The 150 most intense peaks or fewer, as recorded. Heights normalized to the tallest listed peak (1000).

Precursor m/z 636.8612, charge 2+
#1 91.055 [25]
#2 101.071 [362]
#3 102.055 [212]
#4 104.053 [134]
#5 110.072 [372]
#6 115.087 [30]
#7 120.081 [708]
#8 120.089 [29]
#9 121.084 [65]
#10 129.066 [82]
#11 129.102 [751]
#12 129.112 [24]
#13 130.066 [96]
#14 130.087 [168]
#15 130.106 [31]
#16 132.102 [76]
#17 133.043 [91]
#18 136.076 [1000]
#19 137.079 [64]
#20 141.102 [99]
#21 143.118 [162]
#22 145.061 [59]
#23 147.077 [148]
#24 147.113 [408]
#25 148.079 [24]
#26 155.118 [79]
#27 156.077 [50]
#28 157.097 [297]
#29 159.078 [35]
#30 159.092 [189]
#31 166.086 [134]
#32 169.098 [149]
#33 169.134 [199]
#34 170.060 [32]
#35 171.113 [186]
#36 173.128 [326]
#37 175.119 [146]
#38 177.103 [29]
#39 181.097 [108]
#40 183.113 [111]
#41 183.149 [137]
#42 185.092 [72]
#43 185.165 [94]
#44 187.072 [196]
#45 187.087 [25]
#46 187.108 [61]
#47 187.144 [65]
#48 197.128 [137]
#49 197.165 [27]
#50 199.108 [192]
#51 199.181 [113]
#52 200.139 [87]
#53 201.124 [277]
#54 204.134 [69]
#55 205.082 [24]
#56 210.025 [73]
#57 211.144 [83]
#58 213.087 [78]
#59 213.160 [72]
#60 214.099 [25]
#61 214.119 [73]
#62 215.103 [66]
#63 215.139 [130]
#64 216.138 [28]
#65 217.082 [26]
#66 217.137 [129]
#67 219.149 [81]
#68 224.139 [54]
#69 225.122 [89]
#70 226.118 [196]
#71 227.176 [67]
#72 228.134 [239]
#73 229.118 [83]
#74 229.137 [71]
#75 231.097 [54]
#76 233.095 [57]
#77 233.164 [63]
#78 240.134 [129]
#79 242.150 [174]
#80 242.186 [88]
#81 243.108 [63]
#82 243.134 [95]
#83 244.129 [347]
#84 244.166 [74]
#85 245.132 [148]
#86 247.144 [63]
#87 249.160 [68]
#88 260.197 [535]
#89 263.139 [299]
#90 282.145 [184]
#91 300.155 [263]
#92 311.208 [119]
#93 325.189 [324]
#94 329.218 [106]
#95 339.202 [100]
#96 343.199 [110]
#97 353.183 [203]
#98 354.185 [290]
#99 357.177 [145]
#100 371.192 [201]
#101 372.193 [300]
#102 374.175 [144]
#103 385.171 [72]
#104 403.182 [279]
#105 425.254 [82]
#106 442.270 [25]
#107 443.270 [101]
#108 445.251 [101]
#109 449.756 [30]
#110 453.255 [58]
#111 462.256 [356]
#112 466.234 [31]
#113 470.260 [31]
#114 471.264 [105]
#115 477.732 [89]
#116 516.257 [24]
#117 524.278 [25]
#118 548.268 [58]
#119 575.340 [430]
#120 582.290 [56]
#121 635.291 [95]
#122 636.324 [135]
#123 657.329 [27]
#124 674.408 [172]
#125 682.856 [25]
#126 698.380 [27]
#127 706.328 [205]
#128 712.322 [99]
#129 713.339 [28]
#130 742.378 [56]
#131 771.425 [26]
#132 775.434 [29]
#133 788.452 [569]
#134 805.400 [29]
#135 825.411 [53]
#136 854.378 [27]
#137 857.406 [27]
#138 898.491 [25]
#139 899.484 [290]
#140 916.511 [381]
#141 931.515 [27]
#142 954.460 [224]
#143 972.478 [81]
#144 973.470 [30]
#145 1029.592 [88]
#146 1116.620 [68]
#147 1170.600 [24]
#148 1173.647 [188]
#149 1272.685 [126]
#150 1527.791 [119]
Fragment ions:
* 147.113 = y1 +K
* 260.197 = y2 +L
* 462.256 = y4 +SD
* 575.340 = y5 +I
* 674.408 = y6 +V
* 788.452 = y7 +N
* 916.511 = y8 +Q
* 1029.592 = y9 +L
* 1116.620 = y10 +S
* 1173.647 = y11 +G
* 157.097 = b2 +VG
* 244.129 = b3 +S
* 698.380 = b7
* 898.491 = b9 +IS
* 130.087 = y1-NH3
* 242.186 = y2-H2O
* 771.425 = y7-NH3
* 899.484 = y8-NH3
* 449.756 = y8-H2O^2
* 226.118 = b3-H2O
* 339.202 = b4-H2O
* 582.290 = b6-NH3
* 129.102 = a2
* 101.071 = immonium Q
Top candidate: VGSLQNVISDLK
Chance of being right: 0.99
Next best: none
Modified residues: none
Elemental formula: C55H97N15O19
Calculated monoisotopic mass: 1271.7085 Da
Mass error: -0.5 ppm
Matched intensity: 29%
Bond coverage: 11 of 11
Source protein: Uncharacterized protein (NEMVEDRAFT_v1g240867, A7RUY0)
Location: 127-138
Taxon: Nematostella vectensis
Measured neutral mass: 1271.708 Da
Residues the ladder does not order: none

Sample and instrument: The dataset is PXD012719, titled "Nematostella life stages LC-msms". This one is from Nematostella vectensis. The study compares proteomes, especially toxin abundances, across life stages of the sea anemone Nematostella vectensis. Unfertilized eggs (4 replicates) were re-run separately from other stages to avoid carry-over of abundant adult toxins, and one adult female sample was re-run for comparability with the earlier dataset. Digest: trypsin. The spectra were recorded on Q Exactive. Charge deconvolution was applied to those fragments whose charge was readable.